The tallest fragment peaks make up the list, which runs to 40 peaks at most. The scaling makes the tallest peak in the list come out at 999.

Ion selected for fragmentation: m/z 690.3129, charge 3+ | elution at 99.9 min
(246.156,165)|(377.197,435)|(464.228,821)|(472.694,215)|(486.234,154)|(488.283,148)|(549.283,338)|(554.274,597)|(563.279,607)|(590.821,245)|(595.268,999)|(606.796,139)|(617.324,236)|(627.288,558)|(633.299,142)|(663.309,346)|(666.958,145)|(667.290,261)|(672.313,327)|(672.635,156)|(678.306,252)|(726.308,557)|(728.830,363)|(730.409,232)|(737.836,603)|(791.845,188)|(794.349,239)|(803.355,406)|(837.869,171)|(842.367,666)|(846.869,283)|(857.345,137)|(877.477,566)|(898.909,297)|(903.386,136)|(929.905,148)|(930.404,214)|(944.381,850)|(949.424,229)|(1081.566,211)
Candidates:
1. GNTITTAEHTVSMMMSMAR | 0.99
Theoretical neutral mass: 2067.9210 Da
Precursor mass error: -2.0 ppm
Backbone bonds with an ion: 11 of 18
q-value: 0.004
Measured neutral mass: 2067.917 Da
Specificity: one end was not made by the enzyme
Order taken from the database: G1-N2, T6-V11, A18-R19
Fragment ions:
(246.156,165) y2|(377.197,435) y3|(464.228,821) y4|(472.694,215) y8^2|(486.234,154) ?|(488.283,148) ?|(549.283,338) ?|(554.274,597) b11-18^2|(563.279,607) b11^2|(590.821,245) ?|(595.268,999) y5|(606.796,139) b12^2|(617.324,236) ?|(627.288,558) ?|(633.299,142) ?|(663.309,346) b13-18^2|(666.958,145) ?|(667.290,261) ?|(672.313,327) b13^2|(672.635,156) ?|(678.306,252) ?|(726.308,557) y6|(728.830,363) b14-18^2|(730.409,232) ?|(737.836,603) b14^2|(791.845,188) y14^2|(794.349,239) b15-18^2|(803.355,406) b15^2|(837.869,171) b16-18^2|(842.367,666) y15^2|(846.869,283) b16^2|(857.345,137) y7|(877.477,566) ?|(898.909,297) y16^2|(903.386,136) b17-18^2|(929.905,148) ?|(930.404,214) ?|(944.381,850) y8|(949.424,229) y17^2|(1081.566,211) ?

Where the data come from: Recorded for this sample: organism: acid mine drainage microbial community; material: biofilm; time: time point 0; setting: laboratory bioreactor, 40 °C, aerobic. The protease used was trypsin. Recorded with CID fragmentation (instrument: LTQ Orbitrap Velos).